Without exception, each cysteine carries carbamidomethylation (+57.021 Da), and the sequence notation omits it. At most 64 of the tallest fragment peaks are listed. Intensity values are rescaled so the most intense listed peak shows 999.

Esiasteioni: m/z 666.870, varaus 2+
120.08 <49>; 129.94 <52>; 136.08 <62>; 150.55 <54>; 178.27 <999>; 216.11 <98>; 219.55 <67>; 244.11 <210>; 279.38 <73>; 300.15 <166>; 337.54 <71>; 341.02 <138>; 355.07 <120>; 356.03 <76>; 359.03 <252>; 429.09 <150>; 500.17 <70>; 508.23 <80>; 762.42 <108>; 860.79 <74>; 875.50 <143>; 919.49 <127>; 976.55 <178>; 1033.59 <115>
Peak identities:
- 216.11: a2
- 244.11: b2
- 762.42: y7
- 875.50: y8
- 976.55: y9
Rank 1: GWLTISNIGIMK 90%
PTMs: none
Calculated mass: 1331.7271 Da
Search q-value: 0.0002
Stretches of unproven order: G1-W2, S6-K12

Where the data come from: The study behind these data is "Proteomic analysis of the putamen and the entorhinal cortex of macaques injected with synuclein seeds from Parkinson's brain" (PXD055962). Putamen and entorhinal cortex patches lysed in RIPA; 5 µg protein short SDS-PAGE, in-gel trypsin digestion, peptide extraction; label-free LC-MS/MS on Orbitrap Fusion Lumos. Sample details: organism: Papio (baboon). The protein sample was treated with trypsin for digestion. Spectra were acquired by HCD fragmentation; the instrument was Orbitrap Fusion Lumos.